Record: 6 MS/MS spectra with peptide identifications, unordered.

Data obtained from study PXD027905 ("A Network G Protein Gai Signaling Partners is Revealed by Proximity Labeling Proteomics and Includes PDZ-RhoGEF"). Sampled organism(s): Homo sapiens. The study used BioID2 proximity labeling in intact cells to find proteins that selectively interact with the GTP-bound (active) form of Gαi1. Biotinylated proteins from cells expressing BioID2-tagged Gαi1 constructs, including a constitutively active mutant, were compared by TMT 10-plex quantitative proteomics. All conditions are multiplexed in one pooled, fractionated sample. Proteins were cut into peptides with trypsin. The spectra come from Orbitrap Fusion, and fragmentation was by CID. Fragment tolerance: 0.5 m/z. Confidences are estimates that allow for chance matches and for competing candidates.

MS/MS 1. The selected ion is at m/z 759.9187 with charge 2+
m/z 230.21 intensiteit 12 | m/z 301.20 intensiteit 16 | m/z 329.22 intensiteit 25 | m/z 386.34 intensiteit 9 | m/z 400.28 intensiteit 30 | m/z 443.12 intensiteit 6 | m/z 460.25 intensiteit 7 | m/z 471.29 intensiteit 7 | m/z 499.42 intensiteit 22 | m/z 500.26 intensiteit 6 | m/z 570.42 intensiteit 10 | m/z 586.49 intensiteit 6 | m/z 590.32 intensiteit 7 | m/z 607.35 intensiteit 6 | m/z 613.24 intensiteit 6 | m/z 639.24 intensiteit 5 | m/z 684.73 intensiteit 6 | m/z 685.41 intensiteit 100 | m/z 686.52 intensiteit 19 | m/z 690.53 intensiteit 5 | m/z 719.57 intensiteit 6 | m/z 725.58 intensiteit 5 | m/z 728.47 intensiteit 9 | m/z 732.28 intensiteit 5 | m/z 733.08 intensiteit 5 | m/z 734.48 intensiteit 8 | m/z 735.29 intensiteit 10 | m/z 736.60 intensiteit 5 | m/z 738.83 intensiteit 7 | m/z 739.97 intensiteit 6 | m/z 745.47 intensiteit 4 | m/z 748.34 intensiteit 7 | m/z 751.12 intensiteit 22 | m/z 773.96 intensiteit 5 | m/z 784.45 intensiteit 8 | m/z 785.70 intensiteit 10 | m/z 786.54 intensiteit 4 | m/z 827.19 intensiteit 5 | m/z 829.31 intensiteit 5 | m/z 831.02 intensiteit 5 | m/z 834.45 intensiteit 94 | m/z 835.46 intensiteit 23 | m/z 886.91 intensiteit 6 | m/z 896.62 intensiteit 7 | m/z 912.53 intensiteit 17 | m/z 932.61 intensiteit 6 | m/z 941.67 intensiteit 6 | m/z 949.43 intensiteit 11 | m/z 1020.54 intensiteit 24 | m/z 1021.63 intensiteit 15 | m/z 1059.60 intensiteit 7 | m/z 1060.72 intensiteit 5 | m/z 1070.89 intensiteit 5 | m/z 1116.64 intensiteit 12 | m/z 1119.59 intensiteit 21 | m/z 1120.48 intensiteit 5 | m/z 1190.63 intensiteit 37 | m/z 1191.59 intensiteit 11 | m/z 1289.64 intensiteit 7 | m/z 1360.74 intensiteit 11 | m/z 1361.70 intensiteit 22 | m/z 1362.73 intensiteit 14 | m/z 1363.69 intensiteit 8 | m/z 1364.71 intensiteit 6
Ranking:
  (tmt)-VAVADVQFGPMR	0.99
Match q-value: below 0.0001
Source protein: High affinity cAMP-specific and IBMX-insensitive 3',5'-cyclic phosphodiesterase 8A (PDE8A, O60658)
Protein's organism: Homo sapiens
Observed mass: 1517.823 Da
Explained peaks: [(301.20, "a1"), (329.22, "b1"), (400.28, "b2"), (443.12, "y4-17"), (460.25, "y4"), (471.29, "a3"), (499.42, "b3"), (500.26, "b3 13C"), (570.42, "b4"), (590.32, "y5-17"), (607.35, "y5"), (685.41, "b5"), (686.52, "b5 13C"), (735.29, "y6"), (751.12, "prec-18^2+"), (784.45, "b6"), (834.45, "y7"), (835.46, "y7 13C"), (912.53, "b7"), (949.43, "y8"), (1020.54, "y9"), (1021.63, "y9 13C"), (1059.60, "b8"), (1060.72, "b8 13C"), (1116.64, "b9"), (1119.59, "y10"), (1120.48, "y10 13C"), (1190.63, "y11"), (1191.59, "y11 13C")]

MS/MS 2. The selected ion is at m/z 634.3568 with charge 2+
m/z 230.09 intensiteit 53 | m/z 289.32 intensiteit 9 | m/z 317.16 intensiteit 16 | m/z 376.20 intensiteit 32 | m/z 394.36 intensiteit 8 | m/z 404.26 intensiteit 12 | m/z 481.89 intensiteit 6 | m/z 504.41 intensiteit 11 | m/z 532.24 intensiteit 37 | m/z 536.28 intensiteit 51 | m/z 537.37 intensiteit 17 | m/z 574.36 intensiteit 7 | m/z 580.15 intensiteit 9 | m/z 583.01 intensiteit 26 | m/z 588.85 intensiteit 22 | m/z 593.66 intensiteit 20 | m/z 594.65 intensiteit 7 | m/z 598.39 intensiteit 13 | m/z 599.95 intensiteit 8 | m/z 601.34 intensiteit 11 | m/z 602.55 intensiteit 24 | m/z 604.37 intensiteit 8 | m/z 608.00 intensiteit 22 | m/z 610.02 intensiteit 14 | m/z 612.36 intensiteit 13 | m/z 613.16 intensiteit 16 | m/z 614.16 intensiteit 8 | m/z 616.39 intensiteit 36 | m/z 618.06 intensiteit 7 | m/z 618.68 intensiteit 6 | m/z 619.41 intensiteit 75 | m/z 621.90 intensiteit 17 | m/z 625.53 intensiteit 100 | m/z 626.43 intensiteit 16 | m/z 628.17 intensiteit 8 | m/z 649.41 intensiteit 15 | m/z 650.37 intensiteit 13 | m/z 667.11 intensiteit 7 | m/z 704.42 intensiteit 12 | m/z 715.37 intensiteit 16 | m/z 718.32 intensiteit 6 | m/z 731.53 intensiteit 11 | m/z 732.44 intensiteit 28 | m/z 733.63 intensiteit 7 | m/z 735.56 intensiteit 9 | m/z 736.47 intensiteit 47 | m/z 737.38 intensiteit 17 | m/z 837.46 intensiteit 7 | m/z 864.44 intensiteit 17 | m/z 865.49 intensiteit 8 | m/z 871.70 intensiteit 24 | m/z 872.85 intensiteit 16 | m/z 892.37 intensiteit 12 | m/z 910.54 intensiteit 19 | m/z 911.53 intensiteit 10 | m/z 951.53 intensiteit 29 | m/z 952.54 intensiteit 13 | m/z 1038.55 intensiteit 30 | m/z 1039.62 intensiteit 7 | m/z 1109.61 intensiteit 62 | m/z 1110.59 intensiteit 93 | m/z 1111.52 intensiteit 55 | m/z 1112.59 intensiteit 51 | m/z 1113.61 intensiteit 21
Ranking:
  (tmt)-SSQSIC(cam)K(tmt)	0.99
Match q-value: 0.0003
Source protein: Potassium voltage-gated channel subfamily KQT member 5 (KCNQ5, Q9NR82)
Protein's organism: Homo sapiens
Observed mass: 1266.699 Da
Explained peaks: [(289.32, "a1"), (317.16, "b1"), (376.20, "a2 or y1"), (404.26, "b2"), (504.41, "a3"), (532.24, "b3"), (536.28, "y2"), (537.37, "y2 13C"), (601.34, "b4-18"), (619.41, "b4"), (625.53, "prec-18^2+"), (649.41, "y3"), (704.42, "a5"), (715.37, "b5-17"), (718.32, "y4-18"), (732.44, "b5"), (733.63, "b5 13C"), (736.47, "y4"), (737.38, "y4 13C"), (864.44, "y5"), (865.49, "y5 13C"), (892.37, "b6"), (951.53, "y6"), (952.54, "y6 13C")]

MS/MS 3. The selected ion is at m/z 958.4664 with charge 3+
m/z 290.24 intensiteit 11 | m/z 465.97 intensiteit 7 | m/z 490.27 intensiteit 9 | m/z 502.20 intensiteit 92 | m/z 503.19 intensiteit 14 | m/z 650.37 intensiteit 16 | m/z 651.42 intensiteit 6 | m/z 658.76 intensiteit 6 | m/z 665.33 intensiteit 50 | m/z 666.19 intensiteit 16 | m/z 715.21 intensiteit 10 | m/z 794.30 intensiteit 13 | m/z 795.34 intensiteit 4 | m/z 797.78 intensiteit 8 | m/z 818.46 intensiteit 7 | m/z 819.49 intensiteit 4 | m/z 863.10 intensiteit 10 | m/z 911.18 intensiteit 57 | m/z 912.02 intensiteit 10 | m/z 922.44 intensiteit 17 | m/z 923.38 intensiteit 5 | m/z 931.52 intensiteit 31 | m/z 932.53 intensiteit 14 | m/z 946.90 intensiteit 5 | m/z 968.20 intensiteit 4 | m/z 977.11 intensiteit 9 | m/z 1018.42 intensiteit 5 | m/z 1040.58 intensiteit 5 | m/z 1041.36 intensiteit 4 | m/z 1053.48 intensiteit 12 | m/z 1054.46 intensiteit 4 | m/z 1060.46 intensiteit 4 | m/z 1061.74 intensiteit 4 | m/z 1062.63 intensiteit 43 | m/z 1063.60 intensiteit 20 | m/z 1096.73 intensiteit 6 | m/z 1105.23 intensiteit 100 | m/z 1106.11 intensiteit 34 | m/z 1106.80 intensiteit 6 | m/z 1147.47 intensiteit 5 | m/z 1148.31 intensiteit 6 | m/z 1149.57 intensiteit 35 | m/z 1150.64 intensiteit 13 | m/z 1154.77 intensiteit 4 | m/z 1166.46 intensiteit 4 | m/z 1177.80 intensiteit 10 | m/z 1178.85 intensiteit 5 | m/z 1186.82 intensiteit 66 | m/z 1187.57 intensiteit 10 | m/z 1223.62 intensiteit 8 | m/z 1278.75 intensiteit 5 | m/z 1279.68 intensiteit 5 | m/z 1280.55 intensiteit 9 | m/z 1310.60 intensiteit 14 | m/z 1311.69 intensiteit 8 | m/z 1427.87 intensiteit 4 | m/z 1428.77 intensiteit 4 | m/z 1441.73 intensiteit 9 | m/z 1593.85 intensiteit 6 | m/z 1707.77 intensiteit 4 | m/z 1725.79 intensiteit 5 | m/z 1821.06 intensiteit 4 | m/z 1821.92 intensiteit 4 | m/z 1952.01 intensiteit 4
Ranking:
  (tmt)-FLC(cam)PAIMSPSLFNLMQEYPDDR	0.99
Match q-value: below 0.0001
Source protein: Ras GTPase-activating protein nGAP (RASAL2, Q9UJF2)
Protein's organism: Homo sapiens
Observed mass: 2872.377 Da
Explained peaks: [(290.24, "y2"), (490.27, "b2"), (502.20, "y4"), (503.19, "y4 13C"), (650.37, "b3"), (651.42, "b3 13C"), (665.33, "y5"), (666.19, "y5 13C"), (715.21, "b11-18^2+"), (794.30, "y6"), (795.34, "y6 13C"), (797.78, "b12^2+"), (818.46, "b5"), (819.49, "b5 13C"), (863.10, "y14^2+"), (911.18, "b14^2+"), (922.44, "y7"), (923.38, "y7 13C"), (931.52, "b6"), (932.53, "b6 13C"), (1040.58, "b16^2+"), (1053.48, "y8"), (1054.46, "y8 13C"), (1062.63, "b7"), (1063.60, "b7 13C"), (1105.23, "b17^2+"), (1149.57, "b8"), (1150.64, "b8 13C"), (1166.46, "y9"), (1177.80, "b18-18^2+"), (1186.82, "b18^2+"), (1280.55, "y10"), (1428.77, "b11-18"), (1593.85, "b12"), (1821.06, "b14"), (1821.92, "b14 13C"), (1952.01, "b15")]

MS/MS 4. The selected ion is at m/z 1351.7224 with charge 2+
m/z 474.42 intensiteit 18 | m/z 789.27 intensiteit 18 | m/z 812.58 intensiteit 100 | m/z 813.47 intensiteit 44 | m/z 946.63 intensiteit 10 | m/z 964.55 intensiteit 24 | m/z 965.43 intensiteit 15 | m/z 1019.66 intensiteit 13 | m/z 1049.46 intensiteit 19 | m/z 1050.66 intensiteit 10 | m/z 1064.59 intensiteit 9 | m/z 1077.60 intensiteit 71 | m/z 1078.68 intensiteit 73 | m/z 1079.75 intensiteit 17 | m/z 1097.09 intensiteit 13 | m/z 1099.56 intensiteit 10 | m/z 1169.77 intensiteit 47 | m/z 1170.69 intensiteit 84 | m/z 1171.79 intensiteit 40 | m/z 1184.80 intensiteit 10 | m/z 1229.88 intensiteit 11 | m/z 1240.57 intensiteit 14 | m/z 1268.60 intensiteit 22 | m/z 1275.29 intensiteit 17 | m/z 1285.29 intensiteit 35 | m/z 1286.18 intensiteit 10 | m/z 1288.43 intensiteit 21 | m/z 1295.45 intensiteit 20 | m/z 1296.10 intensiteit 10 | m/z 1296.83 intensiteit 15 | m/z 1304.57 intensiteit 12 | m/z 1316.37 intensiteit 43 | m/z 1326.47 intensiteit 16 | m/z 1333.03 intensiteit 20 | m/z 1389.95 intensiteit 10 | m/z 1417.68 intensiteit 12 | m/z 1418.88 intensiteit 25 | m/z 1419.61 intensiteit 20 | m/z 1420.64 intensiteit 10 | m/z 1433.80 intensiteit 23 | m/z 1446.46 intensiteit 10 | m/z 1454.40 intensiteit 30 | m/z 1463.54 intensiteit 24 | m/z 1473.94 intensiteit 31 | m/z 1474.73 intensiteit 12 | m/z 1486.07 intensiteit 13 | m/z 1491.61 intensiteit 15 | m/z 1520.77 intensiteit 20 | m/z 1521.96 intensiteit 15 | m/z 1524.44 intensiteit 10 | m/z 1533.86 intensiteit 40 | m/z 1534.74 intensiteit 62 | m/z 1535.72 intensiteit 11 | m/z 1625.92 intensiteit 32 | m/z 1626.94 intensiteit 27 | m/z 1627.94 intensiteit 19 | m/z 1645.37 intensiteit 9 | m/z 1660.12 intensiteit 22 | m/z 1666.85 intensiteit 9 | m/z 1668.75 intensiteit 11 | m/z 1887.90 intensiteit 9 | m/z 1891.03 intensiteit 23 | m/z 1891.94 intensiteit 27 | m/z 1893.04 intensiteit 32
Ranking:
  (tmt)-EDPFVFIPEDDPLFPPIEK(tmt)	0.90
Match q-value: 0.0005
Source protein: RNA cytosine C(5)-methyltransferase NSUN2 (NSUN2, Q08J23)
Protein's organism: Homo sapiens
Observed mass: 2701.430 Da
Explained peaks: [(474.42, "b2"), (812.58, "y5"), (813.47, "y5 13C"), (946.63, "b6-18"), (964.55, "b6"), (965.43, "b6 13C"), (1077.60, "b7"), (1169.77, "y8"), (1418.88, "b10"), (1533.86, "b11"), (1625.92, "y12"), (1626.94, "y12 13C"), (1891.03, "b14"), (1891.94, "b14 13C")]

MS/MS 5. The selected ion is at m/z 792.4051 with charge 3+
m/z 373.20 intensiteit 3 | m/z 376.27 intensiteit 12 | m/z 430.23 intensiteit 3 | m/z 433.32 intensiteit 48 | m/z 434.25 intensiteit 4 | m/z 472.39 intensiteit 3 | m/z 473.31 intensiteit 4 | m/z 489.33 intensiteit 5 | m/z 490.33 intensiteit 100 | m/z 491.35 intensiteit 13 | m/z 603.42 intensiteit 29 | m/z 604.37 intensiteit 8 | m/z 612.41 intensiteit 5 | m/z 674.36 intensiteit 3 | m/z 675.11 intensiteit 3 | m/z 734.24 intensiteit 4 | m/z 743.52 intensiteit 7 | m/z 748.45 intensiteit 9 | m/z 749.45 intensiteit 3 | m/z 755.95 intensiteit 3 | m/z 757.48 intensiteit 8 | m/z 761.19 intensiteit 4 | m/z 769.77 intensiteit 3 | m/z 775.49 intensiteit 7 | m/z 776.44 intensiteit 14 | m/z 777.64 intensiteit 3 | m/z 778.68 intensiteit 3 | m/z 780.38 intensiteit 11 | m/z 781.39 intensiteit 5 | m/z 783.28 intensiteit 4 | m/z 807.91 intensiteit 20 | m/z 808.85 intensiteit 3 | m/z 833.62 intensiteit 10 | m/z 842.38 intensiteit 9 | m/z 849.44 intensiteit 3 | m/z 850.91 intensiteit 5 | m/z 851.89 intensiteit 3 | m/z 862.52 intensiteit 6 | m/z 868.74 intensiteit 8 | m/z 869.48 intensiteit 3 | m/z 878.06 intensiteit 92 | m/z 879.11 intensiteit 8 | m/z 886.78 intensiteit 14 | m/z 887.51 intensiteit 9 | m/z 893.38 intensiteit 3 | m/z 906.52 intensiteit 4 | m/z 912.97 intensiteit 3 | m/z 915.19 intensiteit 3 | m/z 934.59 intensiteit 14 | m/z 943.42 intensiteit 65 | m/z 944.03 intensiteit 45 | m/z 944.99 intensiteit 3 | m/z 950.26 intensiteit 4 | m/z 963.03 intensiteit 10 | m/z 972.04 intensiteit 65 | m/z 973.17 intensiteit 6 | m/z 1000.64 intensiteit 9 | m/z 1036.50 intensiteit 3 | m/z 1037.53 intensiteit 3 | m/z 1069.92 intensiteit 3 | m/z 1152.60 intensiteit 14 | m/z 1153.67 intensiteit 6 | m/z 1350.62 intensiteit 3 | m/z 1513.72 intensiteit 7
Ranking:
  (tmt)-FLEDDTSDPTYTSALGGK(tmt)	0.99
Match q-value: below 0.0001
Source protein: Ephrin type-B receptor 2 (EPHB2, P29323)
Protein's organism: Homo sapiens
Observed mass: 2374.193 Da
Explained peaks: [(376.27, "y1"), (433.32, "y2"), (434.25, "y2 13C"), (490.33, "y3 or b2"), (603.42, "y4"), (604.37, "y4 13C"), (612.41, "y10^2+"), (674.36, "y5"), (743.52, "y6-18"), (748.45, "b11-18^2+"), (757.48, "b11^2+"), (807.91, "b12^2+"), (842.38, "b13-18^2+"), (849.44, "b5"), (862.52, "y7"), (878.06, "b14-18^2+"), (886.78, "b14^2+"), (934.59, "b15-18^2+ or y16-18^2+"), (943.42, "y16^2+ or b15^2+"), (963.03, "b16-18^2+"), (972.04, "b16^2+"), (1000.64, "b17^2+"), (1037.53, "b7"), (1152.60, "b8"), (1153.67, "b8 13C"), (1350.62, "b10"), (1513.72, "b11")]

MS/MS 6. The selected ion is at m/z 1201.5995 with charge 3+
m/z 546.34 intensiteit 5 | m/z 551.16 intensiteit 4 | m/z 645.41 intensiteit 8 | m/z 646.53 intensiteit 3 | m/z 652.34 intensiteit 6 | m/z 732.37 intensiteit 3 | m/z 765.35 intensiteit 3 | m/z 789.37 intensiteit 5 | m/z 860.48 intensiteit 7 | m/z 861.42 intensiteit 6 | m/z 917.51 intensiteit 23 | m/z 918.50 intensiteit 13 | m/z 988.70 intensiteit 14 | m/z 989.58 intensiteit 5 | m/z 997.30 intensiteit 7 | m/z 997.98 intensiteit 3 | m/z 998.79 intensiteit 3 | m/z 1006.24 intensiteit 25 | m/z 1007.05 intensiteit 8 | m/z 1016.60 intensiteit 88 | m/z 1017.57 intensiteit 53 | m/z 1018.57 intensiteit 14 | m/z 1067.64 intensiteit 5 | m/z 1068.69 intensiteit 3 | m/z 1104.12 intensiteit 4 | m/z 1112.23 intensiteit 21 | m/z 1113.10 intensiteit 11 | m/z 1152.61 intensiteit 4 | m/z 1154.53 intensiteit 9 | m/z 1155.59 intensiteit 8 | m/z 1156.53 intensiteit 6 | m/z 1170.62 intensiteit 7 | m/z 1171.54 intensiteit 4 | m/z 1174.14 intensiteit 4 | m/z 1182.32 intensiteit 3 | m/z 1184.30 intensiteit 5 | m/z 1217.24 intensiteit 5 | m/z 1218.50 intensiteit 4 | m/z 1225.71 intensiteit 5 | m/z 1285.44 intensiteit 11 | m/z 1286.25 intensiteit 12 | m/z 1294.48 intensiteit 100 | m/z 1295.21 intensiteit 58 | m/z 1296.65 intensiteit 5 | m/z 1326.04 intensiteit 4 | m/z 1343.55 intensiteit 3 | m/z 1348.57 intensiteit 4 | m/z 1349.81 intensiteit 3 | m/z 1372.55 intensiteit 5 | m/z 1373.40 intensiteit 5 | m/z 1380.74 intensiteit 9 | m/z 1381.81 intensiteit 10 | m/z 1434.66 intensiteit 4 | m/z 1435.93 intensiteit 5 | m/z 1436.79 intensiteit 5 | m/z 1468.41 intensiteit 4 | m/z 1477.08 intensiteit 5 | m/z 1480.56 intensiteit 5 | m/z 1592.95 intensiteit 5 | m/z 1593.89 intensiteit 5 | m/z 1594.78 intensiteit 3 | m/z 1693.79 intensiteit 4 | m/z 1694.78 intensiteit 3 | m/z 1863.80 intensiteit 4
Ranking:
  (tmt)-NTTVSGAGVPGPLPDFGLEESGHSNSTITTSSTR	0.99
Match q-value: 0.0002
Source protein: Desmoglein-2 (DSG2, Q14126)
Protein's organism: Homo sapiens
Observed mass: 3601.777 Da
Explained peaks: [(546.34, "b3"), (551.16, "y5"), (645.41, "b4"), (646.53, "b4 13C"), (652.34, "y6"), (732.37, "b5"), (765.35, "y7"), (789.37, "b6"), (860.48, "b7"), (917.51, "b8"), (918.50, "b8 13C"), (1006.24, "y19^2+"), (1016.60, "b9"), (1017.57, "b9 13C"), (1067.64, "y10"), (1068.69, "y10 13C"), (1112.23, "y21^2+"), (1152.61, "b11-18"), (1154.53, "y11"), (1155.59, "y11 13C"), (1170.62, "b11"), (1171.54, "b11 13C"), (1217.24, "y23^2+"), (1285.44, "y25-18^2+ or y25-17^2+"), (1294.48, "y25^2+"), (1348.57, "y13"), (1380.74, "b13"), (1592.95, "b15"), (1593.89, "b15 13C"), (1693.79, "y16"), (1694.78, "y16 13C"), (1863.80, "y18")]